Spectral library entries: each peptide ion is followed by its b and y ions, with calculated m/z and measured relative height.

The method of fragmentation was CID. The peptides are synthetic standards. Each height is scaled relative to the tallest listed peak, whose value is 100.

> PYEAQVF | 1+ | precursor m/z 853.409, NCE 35
<peaks>
(261.123) 2 "b_2+"
(390.166) 13 "b_3+"
(393.213) 1 "y_3+"
(461.203) 13 "b_4+"
(464.250) 1 "y_4+"
(589.262) 37 "b_5+"
(593.293) 1 "y_5+"
(688.330) 100 "b_6+"
</peaks>

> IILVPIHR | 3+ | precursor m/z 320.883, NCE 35
<peaks>
(175.119) 3 "y_1+"
(213.135) 11 "y_3++"
(227.175) 29 "b_2+"
(261.661) 31 "y_4++"
(311.195) 10 "y_5++"
(312.178) 9 "y_2+"
(367.737) 100 "y_6++"
(424.279) 17 "y_7++"
(425.262) 2 "y_3+"
(522.315) 19 "y_4+"
</peaks>

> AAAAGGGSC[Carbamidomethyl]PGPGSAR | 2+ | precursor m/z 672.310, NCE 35
<peaks>
(214.119) 3 "b_3+"
(246.156) 3 "y_2+"
(285.156) 4 "b_4+"
(333.188) 3 "y_3+"
(342.177) 3 "b_5+"
(399.199) 4 "b_6+"
(456.220) 3 "b_7+"
(487.262) 11 "y_5+"
(501.725) 1 "y_11++"
(530.235) 10 "y_12++"
(543.252) 10 "b_8+"
(544.284) 6 "y_6+"
(565.754) 19 "y_13++"
(601.273) 14 "y_14++"
(636.791) 2 "y_15++"
(641.337) 100 "y_7+"
(703.283) 30 "b_9+"
(800.336) 1 "b_10+"
(801.367) 26 "y_8+"
(857.357) 7 "b_11+"
(888.399) 12 "y_9+"
(945.421) 14 "y_10+"
(1002.442) 18 "y_11+"
(1011.431) 3 "b_13+"
(1059.464) 27 "y_12+"
(1098.463) 4 "b_14+"
(1130.501) 3 "y_13+"
(1169.500) 4 "b_15+"
</peaks>

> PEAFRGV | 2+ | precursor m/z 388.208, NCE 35
<peaks>
(227.103) 35 "b_2+"
(298.140) 7 "b_3+"
(301.158) 4 "b_5++"
(329.669) 5 "b_6++"
(331.209) 4 "y_3+"
(339.682) 4 "y_6++"
(478.277) 12 "y_4+"
(549.314) 100 "y_5+"
(658.331) 1 "b_6+"
(678.357) 27 "y_6+"
</peaks>

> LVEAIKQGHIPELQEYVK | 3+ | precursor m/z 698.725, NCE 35
<peaks>
(213.160) 4 "b_2+"
(342.202) 3 "b_3+"
(409.245) 3 "y_3+"
(413.239) 5 "b_4+"
(454.740) 1 "y_7++"
(488.782) 43 "b_9++"
(503.266) 29 "y_8++"
(526.324) 5 "b_5+"
(538.287) 2 "y_4+"
(545.324) 33 "b_10++"
(559.808) 7 "y_9++"
(593.851) 2 "b_11++"
(628.338) 11 "y_10++"
(654.419) 4 "b_6+"
(656.848) 4 "y_11++"
(658.372) 4 "b_12++"
(666.346) 12 "y_5+"
(714.914) 1 "b_13++"
(778.943) 3 "b_14++"
(779.430) 7 "y_6+"
(782.477) 1 "b_7+"
(784.925) 10 "y_13++"
(839.499) 4 "b_8+"
(841.467) 8 "y_14++"
(843.465) 6 "b_15++"
(876.986) 35 "y_15++"
(908.472) 7 "y_7+"
(924.996) 4 "b_16++"
(941.507) 72 "y_16++"
(974.531) 6 "b_17++"
(976.557) 13 "b_9+"
(1005.525) 100 "y_8+"
(1089.641) 15 "b_10+"
(1118.609) 6 "y_9+"
</peaks>

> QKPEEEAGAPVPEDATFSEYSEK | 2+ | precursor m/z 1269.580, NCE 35
<peaks>
(363.187) 1 "y_3+"
(526.251) 8 "y_4+"
(568.783) 2 "b_11++"
(655.293) 2 "y_5+"
(741.341) 1 "b_6+"
(742.325) 13 "y_6+"
(812.378) 2 "b_7+"
(835.383) 1 "y_15++"
(889.394) 7 "y_7+"
(940.437) 7 "b_9+"
(942.437) 1 "b_18++"
(990.441) 7 "y_8+"
(1006.958) 1 "b_19++"
(1061.479) 56 "y_9+"
(1088.490) 1 "b_20++"
(1092.976) 3 "y_20++"
(1132.005) 1 "b_21++"
(1136.558) 10 "b_11+"
(1141.503) 30 "y_21++"
(1176.505) 12 "y_10+"
(1196.527) 6 "b_22++"
(1205.550) 7 "y_22++"
(1233.611) 4 "b_12+"
(1305.548) 2 "y_11+"
(1362.654) 3 "b_13+"
(1402.601) 100 "y_12+"
(1477.681) 5 "b_14+"
(1501.669) 2 "y_13+"
(1598.722) 89 "y_14+"
(1669.759) 10 "y_15+"
(1726.781) 17 "y_16+"
(1797.818) 14 "y_17+"
(1926.860) 4 "y_18+"
</peaks>